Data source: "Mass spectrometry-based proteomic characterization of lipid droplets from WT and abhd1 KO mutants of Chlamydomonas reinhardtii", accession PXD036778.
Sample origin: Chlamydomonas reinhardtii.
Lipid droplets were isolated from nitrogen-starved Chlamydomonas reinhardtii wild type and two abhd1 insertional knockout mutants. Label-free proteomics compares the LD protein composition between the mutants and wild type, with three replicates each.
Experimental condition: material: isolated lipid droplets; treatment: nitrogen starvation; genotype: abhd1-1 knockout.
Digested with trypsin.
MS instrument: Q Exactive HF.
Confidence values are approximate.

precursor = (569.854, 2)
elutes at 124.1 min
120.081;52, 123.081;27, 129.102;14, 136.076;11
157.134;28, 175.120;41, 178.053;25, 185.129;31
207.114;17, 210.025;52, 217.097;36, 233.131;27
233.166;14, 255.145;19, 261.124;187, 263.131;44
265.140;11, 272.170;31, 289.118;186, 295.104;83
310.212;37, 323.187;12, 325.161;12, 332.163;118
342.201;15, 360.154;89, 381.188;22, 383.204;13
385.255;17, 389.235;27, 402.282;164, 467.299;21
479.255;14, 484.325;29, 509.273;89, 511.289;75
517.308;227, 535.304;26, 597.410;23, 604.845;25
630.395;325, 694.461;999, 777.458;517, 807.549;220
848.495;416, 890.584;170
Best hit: AIM[Oxidation]LPLVIPR
Probability correct: 0.99
PTMs: oxidation on M3
Monoisotopic mass: 1137.6944 Da
Matched intensity: 38%
Specificity: one end was not made by the enzyme
Fragment matches:
175.12: y1
272.17: y2
385.26: y3
484.33: y4
597.41: y5
694.46: y6
807.55: y7
185.13: b2
332.16: b3
255.15: y2-NH3
467.30: y4-NH3
890.58: y8-CH4SO
157.13: a2
310.21: int(PLV)